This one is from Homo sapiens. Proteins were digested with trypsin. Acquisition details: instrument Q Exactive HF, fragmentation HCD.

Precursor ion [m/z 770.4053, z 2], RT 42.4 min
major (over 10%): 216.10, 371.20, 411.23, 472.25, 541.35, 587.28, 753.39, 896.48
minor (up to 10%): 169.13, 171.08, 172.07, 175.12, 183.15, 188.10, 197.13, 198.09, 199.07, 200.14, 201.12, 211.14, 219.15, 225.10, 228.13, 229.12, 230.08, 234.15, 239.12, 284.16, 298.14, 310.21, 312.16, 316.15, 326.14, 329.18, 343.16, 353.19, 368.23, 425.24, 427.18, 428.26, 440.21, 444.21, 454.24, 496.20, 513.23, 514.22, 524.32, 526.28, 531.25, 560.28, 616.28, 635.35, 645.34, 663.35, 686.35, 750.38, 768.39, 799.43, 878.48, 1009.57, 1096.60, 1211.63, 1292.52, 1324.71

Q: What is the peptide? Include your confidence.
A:
1. TNLDSLPLVDTHSK 0.99

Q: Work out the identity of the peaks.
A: 896.48 = y8, 216.10 = b2, 472.25 = y4, 371.20 = y3, 587.28 = y5, 878.48 = y8-H2O, 1211.63 = y11, 343.16 = internal-NLD, 1096.60 = y10, 663.35 = internal-PLVDTH, 686.35 = y6, 329.18 = b3, 228.13 = internal-NL, 298.14 = internal-LDS-H2O, 425.24 = internal-PLVD, 1009.57 = y9, 316.15 = internal-LDS, 211.14 = internal-LP, 239.12 = internal-TH, 199.07 = b2-NH3, 353.19 = y3-H2O, 513.23 = b5-H2O, 201.12 = internal-SL, 799.43 = y7, 531.25 = b5, 229.12 = internal-LD, 234.15 = y2, 514.22 = b5-NH3, 454.24 = y4-H2O, 183.15 = internal-LP-CO, 1324.71 = y12, 188.10 = a2, 200.14 = internal-NL-CO, 225.10 = internal-HS, 312.16 = b3-NH3, 444.21 = b4, 198.09 = b2-H2O, 310.21 = internal-PLV, 526.28 = internal-PLVDT, 427.18 = b4-NH3